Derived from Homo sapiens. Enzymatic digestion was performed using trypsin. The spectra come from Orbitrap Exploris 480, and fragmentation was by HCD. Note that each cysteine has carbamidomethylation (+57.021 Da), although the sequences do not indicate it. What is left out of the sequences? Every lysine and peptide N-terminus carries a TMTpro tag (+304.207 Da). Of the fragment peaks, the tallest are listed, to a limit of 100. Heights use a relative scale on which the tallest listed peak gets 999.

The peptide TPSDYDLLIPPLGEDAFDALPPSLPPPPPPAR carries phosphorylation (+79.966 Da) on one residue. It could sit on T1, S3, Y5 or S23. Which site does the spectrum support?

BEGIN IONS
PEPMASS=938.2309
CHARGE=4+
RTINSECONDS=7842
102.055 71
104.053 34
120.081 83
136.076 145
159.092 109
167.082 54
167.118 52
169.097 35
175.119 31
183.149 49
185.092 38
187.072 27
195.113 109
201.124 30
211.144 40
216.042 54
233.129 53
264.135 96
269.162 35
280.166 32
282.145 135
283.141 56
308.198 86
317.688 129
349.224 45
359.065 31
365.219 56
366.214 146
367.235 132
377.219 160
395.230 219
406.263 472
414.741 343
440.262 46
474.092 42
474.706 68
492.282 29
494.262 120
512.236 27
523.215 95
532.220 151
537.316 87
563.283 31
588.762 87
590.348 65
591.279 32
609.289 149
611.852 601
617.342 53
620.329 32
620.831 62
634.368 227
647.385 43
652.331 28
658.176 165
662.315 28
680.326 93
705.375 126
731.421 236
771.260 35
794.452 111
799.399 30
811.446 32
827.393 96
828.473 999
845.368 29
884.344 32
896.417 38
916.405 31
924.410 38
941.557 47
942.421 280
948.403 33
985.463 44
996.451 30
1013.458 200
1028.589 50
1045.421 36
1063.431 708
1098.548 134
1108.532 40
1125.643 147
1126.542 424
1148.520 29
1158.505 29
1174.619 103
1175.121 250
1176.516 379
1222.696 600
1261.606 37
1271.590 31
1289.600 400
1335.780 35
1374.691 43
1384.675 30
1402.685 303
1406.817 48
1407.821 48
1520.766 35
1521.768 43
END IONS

Y5, not S3, is consistent with b3 at 590.348 and b4 at 705.375. The ion evidence from b1 at 406.263, b3 at 590.348 and b4 at 705.375 matches a modified Y5 and not a modification on T1. The ions y12^2+ at 611.852, b6 at 1063.431 and y12 at 1222.696 fit Y5 and not S23. The modification is on Y5: TPSDY(ph)DLLIPPLGEDAFDALPPSLPPPPPPAR.

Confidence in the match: 99%
Interpreted peaks: 102.055 (E immonium), 120.081 (F immonium), 136.076 (Y immonium), 167.082 (int(PS-H2O)), 167.118 (int(PP-CO)), 169.097 (int(PA)), 175.119 (y1), 183.149 (int(IP-CO)), 185.092 (int(PS)), 187.072 (int(GE)), 195.113 (int(PP)), 201.124 (int(SL)), 211.144 (int(IP)), 216.042 (Y(ph) immonium), 264.135 (int(PPS-H2O)), 269.162 (y5^2+), 282.145 (int(PPS)), 308.198 (int(IPP)), 317.688 (y6^2+), 359.065 (int(DY(ph))), 365.219 (int(PPLG)), 366.214 (y7^2+), 395.230 (int(LPPS)), 406.263 (b1), 414.741 (y8^2+), 440.262 (y4), 474.092 (int(DY(ph)D)), 492.282 (int(PPSLP)), 494.262 (int(PPLGE)), 512.236 (int(PLGED)), 537.316 (y5), 590.348 (b3), 609.289 (int(PPLGED)), 611.852 (y12^2+), 617.342 (y6-NH3), 634.368 (y6), 658.176 (int(PSDY(ph)D)), 705.375 (b4), 731.421 (y7), 771.260 (int(PSDY(ph)DL)), 811.446 (y8-NH3), 828.473 (y8), 941.557 (y9), 948.403 (b5), 1028.589 (y10), 1045.421 (b6-H2O), 1063.431 (b6), 1125.643 (y11), 1148.520 (a7), 1158.505 (b7-H2O), 1174.619 (y23^2+), 1175.121 (y23^2+ isotope), 1176.516 (b7), 1222.696 (y12), 1261.606 (a8), 1271.590 (b8-H2O), 1289.600 (b8), 1335.780 (y13), 1374.691 (a9), 1384.675 (b9-H2O), 1402.685 (b9), 1406.817 (y14), 1407.821 (y14 isotope)